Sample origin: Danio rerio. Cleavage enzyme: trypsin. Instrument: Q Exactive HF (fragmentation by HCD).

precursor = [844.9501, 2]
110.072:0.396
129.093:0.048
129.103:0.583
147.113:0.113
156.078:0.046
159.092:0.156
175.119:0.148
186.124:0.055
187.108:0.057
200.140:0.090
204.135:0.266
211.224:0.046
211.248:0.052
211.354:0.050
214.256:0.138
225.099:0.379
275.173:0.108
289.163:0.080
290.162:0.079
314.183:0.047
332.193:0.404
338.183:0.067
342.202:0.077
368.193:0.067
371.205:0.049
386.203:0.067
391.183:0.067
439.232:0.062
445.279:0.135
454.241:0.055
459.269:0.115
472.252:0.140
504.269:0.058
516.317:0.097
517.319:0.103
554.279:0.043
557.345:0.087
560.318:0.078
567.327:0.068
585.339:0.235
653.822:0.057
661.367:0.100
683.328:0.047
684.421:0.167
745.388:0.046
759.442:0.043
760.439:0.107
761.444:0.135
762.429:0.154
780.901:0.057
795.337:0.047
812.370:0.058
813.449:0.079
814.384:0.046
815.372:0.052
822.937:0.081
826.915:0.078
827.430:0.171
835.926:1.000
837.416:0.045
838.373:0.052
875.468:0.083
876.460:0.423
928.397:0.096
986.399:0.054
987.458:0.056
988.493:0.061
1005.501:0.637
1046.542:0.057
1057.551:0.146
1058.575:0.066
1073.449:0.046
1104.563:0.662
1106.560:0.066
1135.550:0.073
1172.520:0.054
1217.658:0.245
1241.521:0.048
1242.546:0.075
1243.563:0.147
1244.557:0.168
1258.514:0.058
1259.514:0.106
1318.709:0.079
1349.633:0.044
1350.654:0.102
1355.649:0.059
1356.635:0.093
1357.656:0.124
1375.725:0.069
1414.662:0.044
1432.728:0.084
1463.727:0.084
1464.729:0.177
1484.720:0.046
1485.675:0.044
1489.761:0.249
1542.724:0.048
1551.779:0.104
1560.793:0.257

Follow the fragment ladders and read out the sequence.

Precursor at m/z 844.9501 and 2+, hence neutral mass 1687.886 Da.

Here is the y series, read from the C-terminus and starting from water plus a proton (19.018):
y1 175.119: +156.101 = R
y2 289.163: +114.044 = N
y4 459.269: +170.106 = a gap that fits A + V, or G + L/I (order open)
y5 560.318: +101.049 = T
y6 661.367: +101.049 = T
y8 876.460: +215.093 = a gap that fits N + T, or Q + S (order open)
y9 1005.501: +129.041 = E
y10 1104.563: +99.062 = V
y11 1217.658: +113.095 = L/I
y12 1318.709: +101.051 = T
y13 1375.725: +57.016 = G
y14 1432.728: +57.003 = G
y15 1489.761: +57.033 = G
y16 1560.793: +71.032 = A
From: last y ion; to: whole peptide (MH+); difference: 128.10 = K

Reading from the N-terminal end, the b series starts at a proton (1.007):
b2 200.140: +199.133 = a gap that fits A + K (order open)
b 314.183: +114.043 = perhaps N, or G + G
b 371.205: +57.022 = G
b 472.252: +101.047 = T
b 585.339: +113.087 = L/I
b 813.449: +228.110 = a gap that fits D + L/I, or E + V, or M + P (order open)

These steps get as far as KAGGGTLVE<215.093>TT<170.106>NR, leaving the gaps open. Any L could be I.

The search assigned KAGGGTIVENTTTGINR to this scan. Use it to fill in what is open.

215.093 = NT (calculated 215.091)
170.106 = GI (calculated 170.106)
The whole peptide comes to 1687.885 Da, against 1687.886 measured.

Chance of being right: 99%
Peak assignments: y1 = 175.12, b2 = 200.14, y2 = 289.16, b4 = 314.18, int(IVE) = 342.20, b5 = 371.21, int(TGIN) = 386.20, b6-H2O = 454.24, y4 = 459.27, b6 = 472.25, a7 = 557.35, y5 = 560.32, b7-H2O = 567.33, b7 = 585.34, y6 = 661.37, y15++ = 745.39, y16++ = 780.90, b9 = 813.45, y8 = 876.46, y9 = 1005.50, y10 = 1104.56, y11 = 1217.66, y12 = 1318.71, y13 = 1375.73, y14 = 1432.73, y15 = 1489.76, y16 = 1560.79